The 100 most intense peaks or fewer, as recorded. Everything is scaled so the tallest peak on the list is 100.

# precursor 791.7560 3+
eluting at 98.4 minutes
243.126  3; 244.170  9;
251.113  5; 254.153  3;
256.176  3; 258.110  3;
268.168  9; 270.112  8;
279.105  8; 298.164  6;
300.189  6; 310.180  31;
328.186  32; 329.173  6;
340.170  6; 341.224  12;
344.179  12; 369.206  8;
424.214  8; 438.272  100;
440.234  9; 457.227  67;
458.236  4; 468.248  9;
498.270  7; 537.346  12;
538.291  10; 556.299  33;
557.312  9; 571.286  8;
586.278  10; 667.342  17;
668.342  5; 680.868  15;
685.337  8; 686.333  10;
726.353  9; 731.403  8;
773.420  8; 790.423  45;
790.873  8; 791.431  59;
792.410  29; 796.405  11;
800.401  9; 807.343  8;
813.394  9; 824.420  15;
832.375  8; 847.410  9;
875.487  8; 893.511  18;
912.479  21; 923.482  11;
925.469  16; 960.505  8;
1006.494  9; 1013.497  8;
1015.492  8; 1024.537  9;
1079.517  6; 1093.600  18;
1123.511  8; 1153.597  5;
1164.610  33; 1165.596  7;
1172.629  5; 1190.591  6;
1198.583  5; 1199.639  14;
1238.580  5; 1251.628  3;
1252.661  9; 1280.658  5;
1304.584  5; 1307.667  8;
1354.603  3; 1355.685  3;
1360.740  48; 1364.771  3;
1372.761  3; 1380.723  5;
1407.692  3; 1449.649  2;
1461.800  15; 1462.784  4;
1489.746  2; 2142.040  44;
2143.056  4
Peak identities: 244.17: y2 +PK, 341.22: y3 +P, 438.27: y4 +P, 537.35: y5 +V, 893.51: y8 +NIE, 1093.60: y10 +AE, 1164.61: y11 +A, 1360.74: y13 +PV, 680.87: y13++, 1461.80: y14 +T, 731.40: y14++, 328.19: b3 +[+42.0106]-ATI, 457.23: b4 +E, 556.30: b5 +V, 685.34: b6 +E, 813.39: b7 +Q, 912.48: b8 +V, 1013.50: b9 +T, 1280.66: b12 +PVA, 875.49: y8-H2O, 310.18: b3-H2O, 538.29: b5-H2O, 667.34: b6-H2O, 300.19: a3, 258.11: int(EQ), 268.17: int(PVA), 344.18: int(TIE), 468.25: int(PVAAE), 668.34: b6-H2O 13C
Candidate peptides:
1) [+42.0106]-ATIEVEQVTPVAAENIEVPPPK: 99%
Modifications: acetylation on the N-terminus; Molecular formula: C106H173N25O36; Monoisotopic mass: 2372.2475 Da; Mass error: -0.6 ppm; Share of listed intensity explained: 51%; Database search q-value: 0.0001; Organism: Arabidopsis thaliana; Measured neutral mass: 2372.246 Da; Order taken from the database: A1-I3, P10-V11, A13-E14, N15-E17, P21-K22

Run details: The sample was sourced from Arabidopsis thaliana. Recorded for this sample: genotype: wild type; material: leaf; treatment: abscisic acid; time: 3 h; medium: soil; extract: persulfidated proteins (tag-switch, streptavidin enrichment). Digestion enzyme: trypsin. Acquired on TripleTOF 5600.